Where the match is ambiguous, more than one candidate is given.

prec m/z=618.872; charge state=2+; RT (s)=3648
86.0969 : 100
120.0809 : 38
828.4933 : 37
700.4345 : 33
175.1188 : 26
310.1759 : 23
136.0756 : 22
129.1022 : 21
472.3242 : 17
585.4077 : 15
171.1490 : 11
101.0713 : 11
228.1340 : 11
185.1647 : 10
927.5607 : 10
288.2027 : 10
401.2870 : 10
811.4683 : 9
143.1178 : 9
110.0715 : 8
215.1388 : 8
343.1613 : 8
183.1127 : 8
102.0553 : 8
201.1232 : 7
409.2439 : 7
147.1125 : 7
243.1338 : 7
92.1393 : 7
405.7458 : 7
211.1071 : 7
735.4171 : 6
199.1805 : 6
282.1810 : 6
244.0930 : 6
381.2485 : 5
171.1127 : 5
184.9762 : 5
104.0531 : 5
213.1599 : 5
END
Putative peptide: (pyro)-QVVVQDIALLR
Match probability: 99%
Theoretical neutral mass: 1235.7238 Da; Explained intensity: 65%; Backbone bonds with an ion: 9 of 10; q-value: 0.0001; Neutral mass: 1235.729 Da; Residues whose order the peaks leave open: Q1-V2
Peak identities: Imm-L/I = 86.0969, Imm-Q = 101.0713, y1 = 175.1188, a2 = 183.1127, b2 = 211.1071, internal VQ = 228.1340, internal QD = 244.0930, a3 = 282.1810, y2 = 288.2027, b3 = 310.1759, internal VQD = 343.1613, a4 = 381.2485, y3 = 401.2870, y7-H2O++ = 405.7458, b4 = 409.2439, y4 = 472.3242, y5 = 585.4077, y6 = 700.4345, y7-NH3 = 811.4683, y7 = 828.4933, y8 = 927.5607

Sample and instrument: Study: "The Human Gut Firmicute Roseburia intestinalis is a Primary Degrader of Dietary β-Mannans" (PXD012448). Taxonomy: Roseburia intestinalis L1-82. Sample conditions: strain: L1-82; genome: PRJNA30005; medium: YCFA with 0.5% glucose; time: mid-exponential phase. Proteolysis: trypsin. Tandem mass spectra were obtained on Q Exactive by means of HCD fragmentation.